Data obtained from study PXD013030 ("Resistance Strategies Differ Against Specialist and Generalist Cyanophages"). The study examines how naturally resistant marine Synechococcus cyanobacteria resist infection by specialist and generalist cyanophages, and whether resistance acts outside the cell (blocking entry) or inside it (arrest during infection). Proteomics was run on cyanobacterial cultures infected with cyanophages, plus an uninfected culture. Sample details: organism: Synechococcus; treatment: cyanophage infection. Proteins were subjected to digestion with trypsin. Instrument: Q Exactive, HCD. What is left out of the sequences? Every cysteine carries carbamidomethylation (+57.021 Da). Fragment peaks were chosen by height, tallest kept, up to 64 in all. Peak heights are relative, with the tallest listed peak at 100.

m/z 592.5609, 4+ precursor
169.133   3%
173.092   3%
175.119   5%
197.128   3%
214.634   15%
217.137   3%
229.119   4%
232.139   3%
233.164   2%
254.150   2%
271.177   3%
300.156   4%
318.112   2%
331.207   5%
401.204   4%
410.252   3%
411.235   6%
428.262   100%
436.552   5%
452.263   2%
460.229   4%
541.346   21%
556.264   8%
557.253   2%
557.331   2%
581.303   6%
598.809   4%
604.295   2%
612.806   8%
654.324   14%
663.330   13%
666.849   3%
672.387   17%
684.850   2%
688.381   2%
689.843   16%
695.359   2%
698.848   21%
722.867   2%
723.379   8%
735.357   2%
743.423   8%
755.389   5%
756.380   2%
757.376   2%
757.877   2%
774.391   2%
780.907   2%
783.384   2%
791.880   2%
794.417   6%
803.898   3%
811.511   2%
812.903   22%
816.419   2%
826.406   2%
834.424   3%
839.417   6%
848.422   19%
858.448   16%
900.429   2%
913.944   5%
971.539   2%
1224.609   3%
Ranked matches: {"KSVHEPM[Oxidation]QTGITAIDAMIPVGR": 0.99}
Theoretical neutral mass: 2366.2086 Da
Error: +2.5 ppm
Explained intensity: 83%
Backbone bonds with an ion: 14 of 21
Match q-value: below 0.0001
Order taken from the database: K1-H4, P6-G10
Peak assignments: int. PV-CO 169.133 | int. TA 173.092 | y1+ 175.119 | int. PV 197.128 | y4++ 214.634 | int. ID 229.119 | y2+ 232.139 | int. PVG 254.150 | y5++ 271.177 | int. AID 300.156 | int. DAM 318.112 | y3+ 331.207 | int. TAID 401.204 | y4-H2O+ 410.252 | y4-NH3+ 411.235 | y4+ 428.262 | b4+ 452.263 | y5+ 541.346 | b10++ 556.264 | b5+ 581.303 | b11-NH3++ 604.295 | b11++ 612.806 | b12-H2O++ 654.324 | b12++ 663.330 | y6+ 672.387 | b13-H2O++ 689.843 | b13++ 698.848 | y7+ 743.423 | b14++ 755.389 | b15-H2O++ 803.898 | b15++ 812.903 | b16-H2O++ 839.417 | b16++ 848.422 | y8+ 858.448 | b17++ 913.944 | y9+ 971.539 | b11+ 1224.609